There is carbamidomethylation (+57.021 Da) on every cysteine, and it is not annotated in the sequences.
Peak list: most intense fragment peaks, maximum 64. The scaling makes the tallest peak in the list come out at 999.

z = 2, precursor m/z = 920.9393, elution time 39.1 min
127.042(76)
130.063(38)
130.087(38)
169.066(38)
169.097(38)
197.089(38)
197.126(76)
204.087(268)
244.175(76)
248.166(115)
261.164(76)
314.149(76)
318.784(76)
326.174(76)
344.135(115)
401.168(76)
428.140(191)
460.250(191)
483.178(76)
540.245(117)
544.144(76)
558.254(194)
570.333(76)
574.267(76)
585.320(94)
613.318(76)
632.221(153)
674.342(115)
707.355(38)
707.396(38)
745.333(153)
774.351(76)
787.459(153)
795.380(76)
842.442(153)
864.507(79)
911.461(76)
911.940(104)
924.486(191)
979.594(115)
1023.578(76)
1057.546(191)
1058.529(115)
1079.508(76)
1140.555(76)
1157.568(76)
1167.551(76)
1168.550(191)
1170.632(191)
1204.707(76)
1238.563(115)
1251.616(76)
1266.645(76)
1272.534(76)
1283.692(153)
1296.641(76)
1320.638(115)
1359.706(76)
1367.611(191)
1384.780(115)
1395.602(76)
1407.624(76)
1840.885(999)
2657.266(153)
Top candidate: [Gln->pyro-Glu]-QSNDFGWVHIAEPVMK
Certainty: near certain, 99%
Elemental formula: C84H121N21O24S; Calculated monoisotopic mass: 1839.8614 Da; Precursor mass error: +1.4 ppm; Share of listed intensity explained: 17%; Cleavages seen: 8 of 15; Measured neutral mass: 1839.864 Da
Interpreted peaks: {"y1-17": 130.087, "b4": 428.140, "b6": 632.221, "y6": 674.342, "y12^2+": 707.355, "prec-18^2+": 911.940, "y8": 924.486, "y9": 1023.578, "b11": 1238.563, "y11": 1266.645, "b12": 1367.611}

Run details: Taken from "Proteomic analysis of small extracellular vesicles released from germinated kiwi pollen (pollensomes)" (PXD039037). The sample material stems from Actinidia chinensis. Sample conditions: material: extracellular vesicles from pollen; treatment: germinated pollen; medium: germination medium (10% sucrose, boric acid, calcium nitrate). Enzymatic digestion was performed using trypsin. Acquisition instrument: TripleTOF 6600.